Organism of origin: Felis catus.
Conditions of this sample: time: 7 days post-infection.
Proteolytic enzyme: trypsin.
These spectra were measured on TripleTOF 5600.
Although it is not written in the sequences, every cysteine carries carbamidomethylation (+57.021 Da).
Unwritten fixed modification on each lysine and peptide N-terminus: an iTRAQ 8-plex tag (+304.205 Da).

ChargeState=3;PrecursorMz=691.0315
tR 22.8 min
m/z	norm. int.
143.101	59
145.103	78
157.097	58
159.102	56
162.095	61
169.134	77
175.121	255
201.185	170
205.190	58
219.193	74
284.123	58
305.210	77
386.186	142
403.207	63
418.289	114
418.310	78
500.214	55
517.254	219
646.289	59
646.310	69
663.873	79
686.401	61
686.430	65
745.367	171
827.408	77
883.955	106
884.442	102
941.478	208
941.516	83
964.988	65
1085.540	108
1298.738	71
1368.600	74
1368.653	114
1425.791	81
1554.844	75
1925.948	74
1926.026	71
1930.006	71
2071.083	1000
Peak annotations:
  175.121 y1
  284.123 internal PGE
  305.210 tag ion
  386.186 y3-NH3
  403.207 y3
  418.289 b1
  517.254 y4
  646.289 y5
  663.873 b10^2
  686.401 b3-NH3
  745.367 y6
  827.408 y15^2
  941.478 y8
  1085.540 y10
  1368.653 y13
  1425.791 b11
  1554.844 b12
  2071.083 p
Candidate peptides:
#1 IERPGEGSPVVENPMR [99%]
Mods: only the fixed ones
Calculated monoisotopic mass: 2070.0835 Da
Explained intensity: 64%
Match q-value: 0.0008
From protein: E3 ubiquitin-protein ligase UHRF (UHRF1, A0ABI8ARN1)
Species: Felis catus
Observed mass: 2070.073 Da
Order not shown by the fragments: E2-R3, P4-E6, G7-S8, P9-V10, P14-M15